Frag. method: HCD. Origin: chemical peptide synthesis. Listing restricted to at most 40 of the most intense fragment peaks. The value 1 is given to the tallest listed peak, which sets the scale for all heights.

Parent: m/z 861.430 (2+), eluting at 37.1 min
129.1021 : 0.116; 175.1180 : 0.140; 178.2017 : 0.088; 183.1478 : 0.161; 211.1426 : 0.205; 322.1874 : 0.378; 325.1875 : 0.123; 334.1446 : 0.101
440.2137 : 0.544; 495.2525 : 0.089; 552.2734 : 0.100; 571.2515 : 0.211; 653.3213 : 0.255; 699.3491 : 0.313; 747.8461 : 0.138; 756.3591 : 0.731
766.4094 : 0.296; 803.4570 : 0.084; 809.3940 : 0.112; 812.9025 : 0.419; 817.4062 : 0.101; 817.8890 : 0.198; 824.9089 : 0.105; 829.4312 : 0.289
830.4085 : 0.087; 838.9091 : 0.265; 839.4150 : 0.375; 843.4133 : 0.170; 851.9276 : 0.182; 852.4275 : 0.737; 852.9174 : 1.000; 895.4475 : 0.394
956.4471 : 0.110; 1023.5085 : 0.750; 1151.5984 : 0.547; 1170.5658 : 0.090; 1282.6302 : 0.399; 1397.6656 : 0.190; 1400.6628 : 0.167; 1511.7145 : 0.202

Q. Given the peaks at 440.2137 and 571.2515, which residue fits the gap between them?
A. The separation is 131.0378, consistent with methionine (M) at residue mass 131.0405.

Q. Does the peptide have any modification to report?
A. Negative.

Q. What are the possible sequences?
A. PLNDMKQELTTEFR [99%]

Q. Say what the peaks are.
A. 175.1180 y1 | 322.1874 y2 | 552.2734 y4 | 653.3213 y5 | 766.4094 y6 | 895.4475 y7 | 1023.5085 y8 | 1151.5984 y9 | 1282.6302 y10 | 1397.6656 y11 | 1511.7145 y12 | 756.3591 y12++ | 812.9025 y13++ | 211.1426 b2 | 325.1875 b3 | 440.2137 b4 | 571.2515 b5 | 699.3491 b6 | 956.4471 b8 | 1170.5658 b10 | 1400.6628 b12 | 747.8461 y12-NH3++ | 809.3940 b7-H2O | 183.1478 a2 | 852.4275 precursor-H2O++ | 852.9174 precursor-NH3++

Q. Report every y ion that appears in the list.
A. y1, y2, y4, y5, y6, y7, y8, y9, y10, y11, y12 and y13.

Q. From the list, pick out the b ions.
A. b2, b3, b4, b5, b6, b8, b10 and b12.

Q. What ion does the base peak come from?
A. m/z 852.9174, ion precursor-NH3++, the whole peptide after loss of ammonia.

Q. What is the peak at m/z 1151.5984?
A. m/z 1151.5984 is labelled y9, which refers to the last 9 residues (KQELTTEFR), charge 1+.